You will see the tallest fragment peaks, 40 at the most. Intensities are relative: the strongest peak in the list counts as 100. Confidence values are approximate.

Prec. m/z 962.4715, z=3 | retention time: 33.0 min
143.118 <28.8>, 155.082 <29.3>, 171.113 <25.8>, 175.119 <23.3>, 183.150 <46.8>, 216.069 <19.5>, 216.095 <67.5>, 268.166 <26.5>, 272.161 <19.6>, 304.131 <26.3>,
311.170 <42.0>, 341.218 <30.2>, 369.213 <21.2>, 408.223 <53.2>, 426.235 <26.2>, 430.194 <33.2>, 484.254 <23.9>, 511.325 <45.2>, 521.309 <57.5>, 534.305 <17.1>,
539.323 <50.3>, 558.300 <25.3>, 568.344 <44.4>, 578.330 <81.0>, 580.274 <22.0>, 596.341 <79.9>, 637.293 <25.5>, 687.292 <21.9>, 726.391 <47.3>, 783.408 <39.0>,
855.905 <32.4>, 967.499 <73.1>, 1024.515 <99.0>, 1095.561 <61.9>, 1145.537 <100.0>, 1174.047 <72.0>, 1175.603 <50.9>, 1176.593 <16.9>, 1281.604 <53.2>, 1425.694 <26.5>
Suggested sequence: no confident match
Measured neutral mass: 2884.393 Da

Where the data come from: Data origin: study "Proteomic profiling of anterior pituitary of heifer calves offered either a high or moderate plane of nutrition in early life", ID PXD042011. The sample was sourced from Bos taurus. Sample details: material: anterior pituitary; time: 21 weeks of age. Protease for the digest: trypsin. MS/MS on Q Exactive HF, fragmentation by HCD.